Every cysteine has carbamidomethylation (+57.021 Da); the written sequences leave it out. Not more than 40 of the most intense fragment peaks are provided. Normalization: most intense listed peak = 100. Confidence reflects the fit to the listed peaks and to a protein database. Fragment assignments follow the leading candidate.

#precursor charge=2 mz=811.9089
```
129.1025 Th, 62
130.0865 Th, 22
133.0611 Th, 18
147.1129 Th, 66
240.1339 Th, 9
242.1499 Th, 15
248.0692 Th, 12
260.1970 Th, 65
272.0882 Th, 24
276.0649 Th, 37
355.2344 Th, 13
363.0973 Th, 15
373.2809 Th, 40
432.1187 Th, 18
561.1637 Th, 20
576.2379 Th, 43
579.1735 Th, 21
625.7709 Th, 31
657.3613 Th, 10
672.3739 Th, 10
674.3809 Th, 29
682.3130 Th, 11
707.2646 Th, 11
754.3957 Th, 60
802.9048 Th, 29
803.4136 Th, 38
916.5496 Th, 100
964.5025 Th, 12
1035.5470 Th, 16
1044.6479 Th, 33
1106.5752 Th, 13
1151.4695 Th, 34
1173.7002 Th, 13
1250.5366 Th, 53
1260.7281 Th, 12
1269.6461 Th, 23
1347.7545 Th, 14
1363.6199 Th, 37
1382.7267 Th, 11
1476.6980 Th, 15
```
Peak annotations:
147.1129 → y1 +K
260.1970 → y2 +L
373.2809 → y3 +L
916.5496 → y8
1044.6479 → y9 +K
1260.7281 → y11 +SE
1347.7545 → y12 +S
674.3809 → y12++
754.3957 → y13++ +C
276.0649 → b2 +DC
363.0973 → b3 +S
579.1735 → b5 +SE
707.2646 → b6 +K
1151.4695 → b10
576.2379 → b10++
1250.5366 → b11 +V
625.7709 → b11++
1363.6199 → b12 +L
682.3130 → b12++
1476.6980 → b13 +L
129.1025 → y1-H2O
130.0865 → y1-NH3
432.1187 → b4-H2O
561.1637 → b5-H2O
248.0692 → a2
802.9048 → prec-H2O++
657.3613 → int(PEFAVL)
803.4136 → prec-H2O++ iso1
Sequences that fit:
- DCSSEKPEFAVLLK | 99%
Molecular formula: C71H115N17O24S | Share of listed intensity explained: 84% | Cleavages seen: 9 of 13 | Species: Pristionchus pacificus | Measured neutral mass: 1621.803 Da

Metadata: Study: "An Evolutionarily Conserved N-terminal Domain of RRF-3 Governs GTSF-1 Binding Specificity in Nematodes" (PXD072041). The study's record names Caenorhabditis briggsae and Pristionchus pacificus. Sample details: material: whole animals (gravid adults); genotype: wild type; treatment: IgG control (rabbit IgG); time: adult; extract: immunoprecipitation. The protein sample was treated with trypsin for digestion. The fragmentation method was HCD, and the measurements were made on Q Exactive Plus.